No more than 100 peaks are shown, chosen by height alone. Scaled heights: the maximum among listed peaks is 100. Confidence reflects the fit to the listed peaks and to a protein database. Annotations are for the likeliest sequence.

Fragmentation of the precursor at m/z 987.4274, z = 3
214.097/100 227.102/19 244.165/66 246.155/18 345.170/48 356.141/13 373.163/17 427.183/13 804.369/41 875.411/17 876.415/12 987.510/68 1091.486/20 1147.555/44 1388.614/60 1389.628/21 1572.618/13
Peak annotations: int(PE) at 227.102, y2+ at 244.165, a2+ at 345.170, b2+ at 373.163, y8+ at 804.369, y9+ at 875.411, y9+ iso1 at 876.415, y11+ at 1091.486, y14+ at 1388.614, y14+ iso1 at 1389.628
Sequence: WWDGQQWTEHFAPEATDAGSASEEPK (confidence 60%)

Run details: Sample: Microbacterium sp. Enzyme used for proteolysis: trypsin. Recorded on Q Exactive HF.